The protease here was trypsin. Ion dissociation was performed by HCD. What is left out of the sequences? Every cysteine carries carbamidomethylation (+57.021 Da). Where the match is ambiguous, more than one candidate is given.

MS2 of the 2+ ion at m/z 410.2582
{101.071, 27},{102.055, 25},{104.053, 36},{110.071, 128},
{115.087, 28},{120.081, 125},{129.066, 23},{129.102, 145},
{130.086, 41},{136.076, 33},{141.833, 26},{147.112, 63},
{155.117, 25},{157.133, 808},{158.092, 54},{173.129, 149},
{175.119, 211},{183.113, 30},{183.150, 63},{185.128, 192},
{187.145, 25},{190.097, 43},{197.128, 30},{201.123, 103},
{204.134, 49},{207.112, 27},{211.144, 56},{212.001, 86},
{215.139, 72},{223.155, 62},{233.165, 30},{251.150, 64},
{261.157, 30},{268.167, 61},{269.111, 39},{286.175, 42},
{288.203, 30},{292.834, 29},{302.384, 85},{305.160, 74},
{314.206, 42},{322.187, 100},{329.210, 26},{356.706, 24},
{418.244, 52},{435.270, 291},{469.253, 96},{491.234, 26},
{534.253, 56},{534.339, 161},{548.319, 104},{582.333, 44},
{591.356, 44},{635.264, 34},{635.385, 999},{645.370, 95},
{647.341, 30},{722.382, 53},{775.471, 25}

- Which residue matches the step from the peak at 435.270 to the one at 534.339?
  They sit 99.069 apart, and that matches valine (V) (residue mass 99.068).

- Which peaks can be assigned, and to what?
  175.119  y1
322.187  y2
435.270  y3
534.339  y4
635.385  y5
185.128  b2
286.175  b3
158.092  y1-NH3
305.160  y2-NH3
418.244  y3-NH3
268.167  b3-H2O
157.133  a2
173.129  int. TV-CO
183.113  int. TV-H2O
187.145  int. IT-CO
197.128  int. IT-H2O
201.123  int. TV
215.139  int. IT
233.165  int. LF-CO
261.157  int. LF
314.206  int. ITV
120.081  imm F

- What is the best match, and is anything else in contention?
  AITVLFR
Estimated confidence: 0.99
Alternative assignments: -

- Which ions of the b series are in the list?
  b2 and b3.